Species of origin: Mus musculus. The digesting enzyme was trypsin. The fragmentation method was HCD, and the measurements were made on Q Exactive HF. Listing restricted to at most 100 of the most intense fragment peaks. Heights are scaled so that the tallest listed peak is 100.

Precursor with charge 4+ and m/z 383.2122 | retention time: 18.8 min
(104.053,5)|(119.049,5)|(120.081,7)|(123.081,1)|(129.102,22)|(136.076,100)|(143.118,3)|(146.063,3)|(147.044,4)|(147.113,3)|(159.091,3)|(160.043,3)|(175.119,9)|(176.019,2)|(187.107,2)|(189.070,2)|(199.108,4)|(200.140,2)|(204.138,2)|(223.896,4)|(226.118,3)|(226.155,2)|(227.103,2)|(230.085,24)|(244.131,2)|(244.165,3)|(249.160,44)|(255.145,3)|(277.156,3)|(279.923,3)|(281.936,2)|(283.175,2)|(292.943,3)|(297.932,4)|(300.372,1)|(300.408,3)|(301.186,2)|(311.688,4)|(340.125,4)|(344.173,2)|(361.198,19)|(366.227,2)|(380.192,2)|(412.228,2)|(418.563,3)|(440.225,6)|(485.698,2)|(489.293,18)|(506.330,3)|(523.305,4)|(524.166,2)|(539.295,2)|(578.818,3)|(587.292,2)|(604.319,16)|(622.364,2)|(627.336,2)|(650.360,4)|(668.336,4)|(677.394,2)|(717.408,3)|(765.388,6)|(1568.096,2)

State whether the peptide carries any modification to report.
Nope.

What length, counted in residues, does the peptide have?
Residue count: 12.

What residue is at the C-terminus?
The residue is arginine (R).

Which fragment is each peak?
Imm-Y 136.076, Imm-W 159.091, y(1) 175.119, int PE-CO 199.108, int PE 227.103, int DK 244.131, a(2) 249.160, b(2) 277.156, y(2)-NH3 344.173, y(2) 361.198, y(10)(3+) 418.563, int PERG 440.225, y(3) 489.293, y(9)(2+) 578.818, y(4)-NH3 587.292, y(4) 604.319, y(10)(2+) 627.336, int PERGPL 650.360, y(5) 717.408

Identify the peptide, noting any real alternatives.
YIPERGPLDKWR
P(correct): 99%

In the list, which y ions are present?
y1, y2, y3, y4, y5, y9 and y10.